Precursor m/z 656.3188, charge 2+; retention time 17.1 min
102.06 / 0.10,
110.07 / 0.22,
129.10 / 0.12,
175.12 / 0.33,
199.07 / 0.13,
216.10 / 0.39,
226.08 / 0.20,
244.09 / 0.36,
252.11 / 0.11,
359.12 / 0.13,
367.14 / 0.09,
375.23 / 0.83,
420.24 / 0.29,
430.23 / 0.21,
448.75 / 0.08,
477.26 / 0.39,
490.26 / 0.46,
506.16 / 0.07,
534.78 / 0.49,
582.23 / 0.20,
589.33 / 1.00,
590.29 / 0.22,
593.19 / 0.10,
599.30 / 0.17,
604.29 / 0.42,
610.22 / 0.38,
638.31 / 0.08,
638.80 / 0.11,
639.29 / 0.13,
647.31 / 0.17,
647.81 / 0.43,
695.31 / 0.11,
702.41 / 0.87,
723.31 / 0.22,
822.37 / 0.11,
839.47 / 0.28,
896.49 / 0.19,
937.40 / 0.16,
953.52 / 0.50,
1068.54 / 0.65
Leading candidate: NEDGGHIVDSLR
Assignment confidence: very strong, 99%
Modifications: none | Elemental formula: C53H86N18O21 | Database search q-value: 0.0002 | Observed mass: 1310.623 Da | Cleavage: one end was not made by the enzyme
Identified fragments:
102.06 / 0.10 "immonium E",
110.07 / 0.22 "immonium H",
129.10 / 0.12 "?",
175.12 / 0.33 "y(1)",
199.07 / 0.13 "?",
216.10 / 0.39 "a(2)",
226.08 / 0.20 "b(2)-H2O",
244.09 / 0.36 "b(2)",
252.11 / 0.11 "int(GGH)",
359.12 / 0.13 "b(3)",
367.14 / 0.09 "int(DGGH)",
375.23 / 0.83 "y(3)",
420.24 / 0.29 "y(7)(2+)",
430.23 / 0.21 "?",
448.75 / 0.08 "y(8)(2+)",
477.26 / 0.39 "y(9)(2+)",
490.26 / 0.46 "y(4)",
506.16 / 0.07 "?",
534.78 / 0.49 "y(10)(2+)",
582.23 / 0.20 "a(6)",
589.33 / 1.00 "y(5)",
590.29 / 0.22 "y(11)-H2O(2+)",
593.19 / 0.10 "b(6)-NH3",
599.30 / 0.17 "y(11)(2+)",
604.29 / 0.42 "?",
610.22 / 0.38 "b(6)",
638.31 / 0.08 "?",
638.80 / 0.11 "?",
639.29 / 0.13 "?",
647.31 / 0.17 "precursor-H2O(2+)",
647.81 / 0.43 "precursor-NH3(2+)",
695.31 / 0.11 "a(7)",
702.41 / 0.87 "y(6)",
723.31 / 0.22 "b(7)",
822.37 / 0.11 "b(8)",
839.47 / 0.28 "y(7)",
896.49 / 0.19 "y(8)",
937.40 / 0.16 "b(9)",
953.52 / 0.50 "y(9)",
1068.54 / 0.65 "y(10)"

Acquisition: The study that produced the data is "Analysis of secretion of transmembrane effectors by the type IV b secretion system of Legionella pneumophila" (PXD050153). The sample was taken from Legionella pneumophila. For digestion, trypsin was used. The fragmentation method was HCD, and the measurements were made on Q Exactive.